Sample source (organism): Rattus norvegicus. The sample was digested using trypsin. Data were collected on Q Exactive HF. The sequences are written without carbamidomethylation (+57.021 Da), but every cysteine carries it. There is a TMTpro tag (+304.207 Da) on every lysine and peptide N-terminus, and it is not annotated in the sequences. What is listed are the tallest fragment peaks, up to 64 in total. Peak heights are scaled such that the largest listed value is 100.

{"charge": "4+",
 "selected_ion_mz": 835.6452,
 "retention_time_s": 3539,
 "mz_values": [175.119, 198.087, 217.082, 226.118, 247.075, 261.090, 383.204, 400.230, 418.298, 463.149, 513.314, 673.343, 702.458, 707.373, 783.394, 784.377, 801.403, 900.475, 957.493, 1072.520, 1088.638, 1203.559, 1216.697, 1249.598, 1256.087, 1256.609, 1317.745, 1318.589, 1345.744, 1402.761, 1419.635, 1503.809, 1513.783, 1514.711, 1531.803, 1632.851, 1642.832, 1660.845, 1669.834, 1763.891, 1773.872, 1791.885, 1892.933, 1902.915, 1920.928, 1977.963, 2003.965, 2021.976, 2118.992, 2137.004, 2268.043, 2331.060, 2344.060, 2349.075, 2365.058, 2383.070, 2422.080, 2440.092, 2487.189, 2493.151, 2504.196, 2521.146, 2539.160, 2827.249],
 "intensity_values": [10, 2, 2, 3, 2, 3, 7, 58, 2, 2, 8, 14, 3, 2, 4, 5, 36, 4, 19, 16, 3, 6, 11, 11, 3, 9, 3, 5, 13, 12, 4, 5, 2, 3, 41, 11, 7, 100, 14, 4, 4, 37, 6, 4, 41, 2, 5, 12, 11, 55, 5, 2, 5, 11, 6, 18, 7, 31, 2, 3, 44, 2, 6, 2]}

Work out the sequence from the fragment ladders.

For the precursor at m/z 835.6452 in charge state 4+, the neutral mass is 3338.552 Da.

The y series is read from the C-terminus and starts from water plus a proton (19.018):
y1 175.119: +156.101 = R
y3 400.230: +225.111 = maybe P + Q; order not shown
y4 513.314: +113.084 = L/I
y5 673.343: +160.029 = C(+57.02)
y6 801.403: +128.060 = Q
y7 900.475: +99.072 = V
y8 957.493: +57.018 = G
y9 1072.520: +115.027 = D
y10 1203.559: +131.039 = M
y11 1318.589: +115.030 = D
y12 1419.635: +101.046 = T
From the last y ion up to MH+: 1919.92 = an unresolved gap

From a start of one proton (1.007), the b ions read from the N-terminal end:
b1 418.298: +417.291 = L/I with the terminal +304.21
b3 702.458: +284.160 = maybe Q + R; order not shown
b? 1088.638: +386.180 = an unresolved gap
b? 1216.697: +128.059 = Q
b? 1345.744: +129.047 = E
b? 1402.761: +57.017 = G
b? 1531.803: +129.042 = E
b? 1660.845: +129.042 = E
b? 1791.885: +131.040 = M
b? 1920.928: +129.043 = E
b? 2021.976: +101.048 = T
b? 2137.004: +115.028 = D
b? 2268.043: +131.039 = M
b? 2383.070: +115.027 = D
b? 2440.092: +57.022 = G
b? 2539.160: +99.068 = V
b? 2827.249: +288.089 = maybe C(+57.02) + Q; order not shown

The steps fix L<284.160><386.180>QEGEEMETDMDGVQCL<225.111>R, where a mass stands for residues that they leave open. Any L could be I.

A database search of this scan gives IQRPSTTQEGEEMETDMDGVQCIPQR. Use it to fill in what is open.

284.160 = QR (calculated 284.160)
386.180 = PSTT (calculated 386.180)
225.111 = PQ (calculated 225.111)
Total: 3338.550 Da calculated, 3338.552 Da from the precursor.

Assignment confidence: very strong, 99%
Fragment matches:
175.119,y(1)
217.082,TD internal
226.118,PQ internal
247.075,DM internal
261.090,EM internal
383.204,y(3)-17
400.230,y(3)
418.298,b(1)
463.149,TDMD internal
513.314,y(4)
673.343,y(5)
702.458,b(3)
784.377,y(6)-17
801.403,y(6)
900.475,y(7)
957.493,y(8)
1072.520,y(9)
1088.638,b(7)
1203.559,y(10)
1216.697,b(8)
1317.745,a(9)
1318.589,y(11)
1345.744,b(9)
1402.761,b(10)
1419.635,y(12)
1503.809,a(11)
1513.783,b(11)-18
1531.803,b(11)
1632.851,a(12)
1642.832,b(12)-18
1660.845,b(12)
1763.891,a(13)
1773.872,b(13)-18
1791.885,b(13)
1892.933,a(14)
1902.915,b(14)-18
1920.928,b(14)
2003.965,b(15)-18
2021.976,b(15)
2118.992,b(16)-18
2137.004,b(16)
2268.043,b(17)
2365.058,b(18)-18
2383.070,b(18)
2422.080,b(19)-18
2440.092,b(19)
2521.146,b(20)-18
2539.160,b(20)
2827.249,b(22)